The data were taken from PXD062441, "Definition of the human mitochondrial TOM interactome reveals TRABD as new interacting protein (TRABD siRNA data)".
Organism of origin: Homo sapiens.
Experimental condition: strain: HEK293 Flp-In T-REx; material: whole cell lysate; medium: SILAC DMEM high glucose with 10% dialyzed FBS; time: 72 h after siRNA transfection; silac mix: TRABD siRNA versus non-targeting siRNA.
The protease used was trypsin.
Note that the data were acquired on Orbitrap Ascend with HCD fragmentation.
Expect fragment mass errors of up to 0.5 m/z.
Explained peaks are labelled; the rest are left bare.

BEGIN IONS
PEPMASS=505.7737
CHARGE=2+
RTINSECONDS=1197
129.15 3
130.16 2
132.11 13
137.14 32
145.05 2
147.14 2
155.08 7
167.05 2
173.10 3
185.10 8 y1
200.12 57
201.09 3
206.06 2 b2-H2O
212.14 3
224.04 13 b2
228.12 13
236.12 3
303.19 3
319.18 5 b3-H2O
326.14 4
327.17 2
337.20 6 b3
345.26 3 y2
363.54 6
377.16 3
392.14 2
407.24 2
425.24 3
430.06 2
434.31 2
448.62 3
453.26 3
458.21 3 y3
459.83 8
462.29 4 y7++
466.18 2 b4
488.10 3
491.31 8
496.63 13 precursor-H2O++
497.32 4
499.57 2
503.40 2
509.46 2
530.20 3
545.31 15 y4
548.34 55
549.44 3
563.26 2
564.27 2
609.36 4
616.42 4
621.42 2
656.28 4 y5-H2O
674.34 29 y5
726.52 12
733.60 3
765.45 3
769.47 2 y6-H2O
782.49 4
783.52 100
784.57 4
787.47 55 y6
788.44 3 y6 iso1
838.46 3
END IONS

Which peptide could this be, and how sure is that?
SK[+8.0142]LESLC[+57.0215]R[+10.0083]
Assignment confidence: 99%